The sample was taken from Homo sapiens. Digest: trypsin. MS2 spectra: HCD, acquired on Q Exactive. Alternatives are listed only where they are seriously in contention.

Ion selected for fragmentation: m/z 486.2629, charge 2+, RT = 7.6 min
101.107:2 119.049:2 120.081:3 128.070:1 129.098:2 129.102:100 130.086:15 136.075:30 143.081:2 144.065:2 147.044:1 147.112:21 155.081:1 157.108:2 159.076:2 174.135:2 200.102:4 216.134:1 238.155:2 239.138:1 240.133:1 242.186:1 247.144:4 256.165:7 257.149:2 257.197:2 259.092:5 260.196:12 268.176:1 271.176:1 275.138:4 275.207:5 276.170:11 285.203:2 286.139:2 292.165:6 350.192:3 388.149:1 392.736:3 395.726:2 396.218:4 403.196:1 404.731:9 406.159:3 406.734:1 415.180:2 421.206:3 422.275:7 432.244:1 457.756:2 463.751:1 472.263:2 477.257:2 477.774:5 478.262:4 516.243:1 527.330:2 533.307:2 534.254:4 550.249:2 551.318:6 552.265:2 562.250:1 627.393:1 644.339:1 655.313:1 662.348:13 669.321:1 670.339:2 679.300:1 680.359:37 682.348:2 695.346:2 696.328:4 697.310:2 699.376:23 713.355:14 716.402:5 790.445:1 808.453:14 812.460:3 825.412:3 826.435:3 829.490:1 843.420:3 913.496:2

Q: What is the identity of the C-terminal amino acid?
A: K, that is, lysine.

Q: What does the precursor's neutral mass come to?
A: The neutral mass is 970.511 Da, from (m/z − 1.00728) × 2.

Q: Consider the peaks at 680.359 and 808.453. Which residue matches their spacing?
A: Taking the difference yields 128.094, in agreement with lysine (K), residue mass 128.095.

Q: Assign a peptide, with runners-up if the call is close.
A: YKEEFKK - very high, 99%

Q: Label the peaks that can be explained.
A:
101.107	imm(K)
120.081	imm(F)
129.102	y1-18
130.086	y1-17
136.075	imm(Y)
147.112	y1
257.197	y2-18
259.092	int. EE
275.138	b2-17
275.207	y2
276.170	int. FK
292.165	b2
388.149	int. EEF-18
395.726	y6-18^2
396.218	y6-17^2
403.196	b3-18
404.731	y6^2
406.159	int. EEF
421.206	b3
422.275	y3
477.257	parent-18^2
533.307	y4-18
534.254	int. KEEF
550.249	b4
551.318	y4
662.348	y5-18
669.321	a5
680.359	y5
697.310	b5
790.445	y6-18
808.453	y6
825.412	b6

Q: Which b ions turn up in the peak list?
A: b2, b3, b4, b5 and b6.